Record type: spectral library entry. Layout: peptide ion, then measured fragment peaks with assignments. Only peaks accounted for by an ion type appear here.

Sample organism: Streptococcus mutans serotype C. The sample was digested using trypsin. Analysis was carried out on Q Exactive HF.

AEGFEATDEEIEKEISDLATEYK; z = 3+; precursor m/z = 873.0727
201.087 100.0 [b2]
205.097 30.2 [internal GF]
231.097 7.9 [internal TE]
245.076 8.4 [internal DE]
249.124 8.7 [internal FE-CO]
258.108 72.9 [b3]
277.118 16.6 [internal FE]
310.176 61.4 [y2]
316.129 6.8 [internal EGF-H2O]
334.139 22.0 [internal EGF]
348.154 7.3 [internal FEA]
374.119 12.1 [internal DEE]
377.181 35.7 [a4]
405.176 14.2 [b4]
417.164 8.1 [internal EATD]
421.209 13.5 [y3-H2O]
439.221 14.6 [y3]
475.165 13.0 [internal TDEE]
516.208 8.3 [b5-H2O]
540.266 33.9 [y4]
611.305 27.4 [y5]
724.387 39.5 [y6]
834.415 6.7 [y14 2+]
839.418 15.7 [y7]
898.948 11.5 [y15 2+]
926.446 60.8 [y8]
956.456 17.9 [y16 2+]
1006.985 28.1 [y17 2+]
1039.530 39.5 [y9]
1042.500 52.1 [y18 2+]
1098.015 21.8 [y19-H2O 2+]
1107.021 31.6 [y19 2+]
1150.567 10.1 [y10-H2O]
1151.555 6.6 [y10-NH3]
1168.574 49.6 [y10]
1209.070 31.7 [y21 2+]
1296.665 37.6 [y11]
1425.711 39.6 [y12]
1538.794 20.9 [y13]
Posterior probability: 99%

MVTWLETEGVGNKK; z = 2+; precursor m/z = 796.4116
129.102 48.4 [y1-H2O]
159.092 20.4 [immonium W]
203.120 100.0 [a2]
231.096 25.9 [internal ET]
231.118 30.4 [b2]
260.140 31.8 [internal TW-CO]
288.134 20.6 [internal TW]
314.152 15.0 [b3-H2O]
332.165 45.9 [b3]
360.142 28.8 [internal ETE]
446.272 50.8 [y4]
602.361 16.6 [y6]
832.451 29.2 [y8]
961.494 86.0 [y9]
1074.567 91.7 [y10]
1260.655 27.2 [y11]
Posterior probability: 99%

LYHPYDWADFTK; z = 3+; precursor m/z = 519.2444
110.071 85.5 [immonium H]
120.081 61.0 [immonium F]
129.102 69.7 [y1-H2O]
130.086 23.1 [y1-NH3]
136.075 45.2 [immonium Y]
147.112 32.1 [y1]
159.091 100.0 [immonium W]
221.127 7.5 [internal FT-CO]
230.149 8.5 [y2-H2O]
235.119 29.8 [internal HP]
248.160 42.7 [y2]
249.122 8.0 [internal FT]
249.160 14.9 [a2]
263.102 7.2 [internal DF]
273.132 13.0 [internal YH-CO]
301.128 60.1 [internal YH]
373.148 7.0 [internal DWA]
376.148 28.0 [internal PYD]
395.228 30.0 [y3]
414.212 65.5 [b3]
493.251 8.3 [b4-H2O]
510.254 42.7 [y4]
513.207 12.4 [internal HPYD]
581.291 49.6 [y5]
767.372 15.7 [y6]
789.351 25.0 [b6]
882.398 7.5 [y7]
1142.506 24.4 [y9]
Posterior probability: 99%